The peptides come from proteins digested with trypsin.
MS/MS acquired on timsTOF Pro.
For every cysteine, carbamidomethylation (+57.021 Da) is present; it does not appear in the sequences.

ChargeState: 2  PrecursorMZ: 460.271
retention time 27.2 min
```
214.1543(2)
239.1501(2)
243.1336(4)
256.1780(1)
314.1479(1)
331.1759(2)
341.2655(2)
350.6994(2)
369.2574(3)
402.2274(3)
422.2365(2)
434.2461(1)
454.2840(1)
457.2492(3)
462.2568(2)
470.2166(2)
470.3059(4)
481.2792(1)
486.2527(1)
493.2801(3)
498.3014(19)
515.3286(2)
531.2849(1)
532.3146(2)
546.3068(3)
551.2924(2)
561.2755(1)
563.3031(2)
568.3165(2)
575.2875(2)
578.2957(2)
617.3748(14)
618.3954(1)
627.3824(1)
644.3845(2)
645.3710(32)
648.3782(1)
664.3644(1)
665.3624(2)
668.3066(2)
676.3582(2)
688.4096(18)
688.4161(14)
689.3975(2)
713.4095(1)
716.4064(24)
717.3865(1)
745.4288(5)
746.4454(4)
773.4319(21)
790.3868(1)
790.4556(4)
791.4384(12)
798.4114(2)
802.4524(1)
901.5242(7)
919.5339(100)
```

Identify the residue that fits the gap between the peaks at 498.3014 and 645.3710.
Taking the difference yields 147.0696, in agreement with phenylalanine (F), residue mass 147.0684.

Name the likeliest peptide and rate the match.
VRIEFAGK
Confidence: confident

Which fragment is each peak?
239.1501 b2-NH3, 256.1780 b2, 341.2655 a3, 369.2574 b3, 402.2274 y7-NH3²⁺, 422.2365 y4, 470.3059 a4, 481.2792 b4-NH3, 498.3014 b4, 551.2924 y5, 617.3748 a5, 645.3710 b5, 664.3644 y6, 688.4096 a6, 716.4064 b6, 745.4288 a7, 773.4319 b7, 802.4524 y7-H2O, 919.5339 p